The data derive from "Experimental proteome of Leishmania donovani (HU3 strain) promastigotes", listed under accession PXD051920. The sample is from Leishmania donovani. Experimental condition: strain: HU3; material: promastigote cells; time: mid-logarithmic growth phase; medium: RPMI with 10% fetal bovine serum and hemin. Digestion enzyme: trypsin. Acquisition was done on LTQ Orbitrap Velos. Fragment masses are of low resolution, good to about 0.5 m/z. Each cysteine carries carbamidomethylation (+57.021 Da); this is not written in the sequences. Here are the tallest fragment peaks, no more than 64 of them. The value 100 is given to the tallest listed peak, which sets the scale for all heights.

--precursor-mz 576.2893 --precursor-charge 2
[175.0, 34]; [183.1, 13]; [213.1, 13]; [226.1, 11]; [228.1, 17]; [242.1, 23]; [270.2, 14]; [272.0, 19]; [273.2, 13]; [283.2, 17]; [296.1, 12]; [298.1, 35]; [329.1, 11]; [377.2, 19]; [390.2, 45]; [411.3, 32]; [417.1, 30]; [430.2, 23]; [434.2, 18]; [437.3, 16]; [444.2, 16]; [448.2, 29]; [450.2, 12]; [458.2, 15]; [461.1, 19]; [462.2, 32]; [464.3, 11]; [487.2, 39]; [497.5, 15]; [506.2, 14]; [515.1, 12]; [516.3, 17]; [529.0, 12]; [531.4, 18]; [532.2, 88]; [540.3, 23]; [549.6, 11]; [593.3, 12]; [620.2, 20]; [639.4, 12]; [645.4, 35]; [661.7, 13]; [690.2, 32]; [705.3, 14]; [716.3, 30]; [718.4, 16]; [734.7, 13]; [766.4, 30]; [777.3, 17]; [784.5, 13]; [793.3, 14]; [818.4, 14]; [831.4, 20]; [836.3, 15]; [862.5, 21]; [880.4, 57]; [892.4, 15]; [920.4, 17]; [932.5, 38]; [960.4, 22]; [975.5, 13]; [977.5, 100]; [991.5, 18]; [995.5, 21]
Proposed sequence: RDLFWGSDR
Conf.: 0.99
Theoretical neutral mass: 1150.5520 Da | Precursor mass error: +10.5 ppm | Bond coverage: 7 of 8 | Source protein: Cytochrome c oxidase subunit 10, putative (CGC20_18375, A0A3S7WXI5) | Taxon: Leishmania donovani | Neutral mass: 1150.564 Da
Fragment annotation:
[175.0, 34] <y1>; [183.1, 13] <unassigned>; [213.1, 13] <unassigned>; [226.1, 11] <unassigned>; [228.1, 17] <unassigned>; [242.1, 23] <unassigned>; [270.2, 14] <unassigned>; [272.0, 19] <b2>; [273.2, 13] <unassigned>; [283.2, 17] <unassigned>; [296.1, 12] <unassigned>; [298.1, 35] <unassigned>; [329.1, 11] <unassigned>; [377.2, 19] <y3>; [390.2, 45] <unassigned>; [411.3, 32] <unassigned>; [417.1, 30] <y4-NH3>; [430.2, 23] <unassigned>; [434.2, 18] <y4>; [437.3, 16] <unassigned>; [444.2, 16] <unassigned>; [448.2, 29] <unassigned>; [450.2, 12] <unassigned>; [458.2, 15] <unassigned>; [461.1, 19] <unassigned>; [462.2, 32] <unassigned>; [464.3, 11] <unassigned>; [487.2, 39] <unassigned>; [497.5, 15] <unassigned>; [506.2, 14] <unassigned>; [515.1, 12] <unassigned>; [516.3, 17] <unassigned>; [529.0, 12] <unassigned>; [531.4, 18] <unassigned>; [532.2, 88] <b4>; [540.3, 23] <unassigned>; [549.6, 11] <unassigned>; [593.3, 12] <unassigned>; [620.2, 20] <y5>; [639.4, 12] <unassigned>; [645.4, 35] <unassigned>; [661.7, 13] <unassigned>; [690.2, 32] <unassigned>; [705.3, 14] <unassigned>; [716.3, 30] <unassigned>; [718.4, 16] <b5>; [734.7, 13] <unassigned>; [766.4, 30] <unassigned>; [777.3, 17] <unassigned>; [784.5, 13] <unassigned>; [793.3, 14] <unassigned>; [818.4, 14] <unassigned>; [831.4, 20] <unassigned>; [836.3, 15] <unassigned>; [862.5, 21] <b7>; [880.4, 57] <y7>; [892.4, 15] <unassigned>; [920.4, 17] <unassigned>; [932.5, 38] <unassigned>; [960.4, 22] <b8-NH3>; [975.5, 13] <unassigned>; [977.5, 100] <b8>; [991.5, 18] <unassigned>; [995.5, 21] <y8>